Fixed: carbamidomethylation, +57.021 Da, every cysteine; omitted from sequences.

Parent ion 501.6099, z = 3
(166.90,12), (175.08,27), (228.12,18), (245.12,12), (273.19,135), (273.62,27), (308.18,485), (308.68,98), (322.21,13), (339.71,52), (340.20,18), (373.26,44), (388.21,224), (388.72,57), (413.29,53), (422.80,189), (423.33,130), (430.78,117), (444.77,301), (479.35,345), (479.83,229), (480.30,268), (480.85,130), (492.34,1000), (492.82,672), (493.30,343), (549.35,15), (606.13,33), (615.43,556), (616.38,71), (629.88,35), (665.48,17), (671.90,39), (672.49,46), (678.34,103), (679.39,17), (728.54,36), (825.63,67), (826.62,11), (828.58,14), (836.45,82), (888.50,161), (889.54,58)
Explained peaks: 615.43 (y5) | 308.18 (y5++) | 444.77 (b8++) | 388.21 (b7++) | 888.50 (b8) | 678.34 (b6) | 616.38 (y5 M+1) | 825.63 (y7) | 889.54 (b8 M+1) | 413.29 (y7++) | 339.71 (b6++) | 728.54 (y6) | 175.08 (y1) | 679.39 (b6 M+1) | 549.35 (b5) | 826.62 (y7 M+1)
Putative peptide: HLPSNEPIPMLVR - 99%
Molecular formula: C67H111N19O18S
Calculated monoisotopic mass: 1501.8075 Da
Error: +0.2 ppm
Matched intensity: 35%
Backbone bonds with an ion: 5 of 12
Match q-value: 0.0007
Protein: Probable periplasmic serine endoprotease DegP-like (BAE27_11610, A0A1E7YVL6)
Taxon: Acidithiobacillus caldus

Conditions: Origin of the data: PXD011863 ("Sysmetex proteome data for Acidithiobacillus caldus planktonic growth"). Sample: Acidithiobacillus caldus. The sample: material: planktonic cells. The proteins had been digested by trypsin. Acquisition instrument: LTQ Orbitrap Elite. Fragment masses are of low resolution, good to about 0.5 m/z.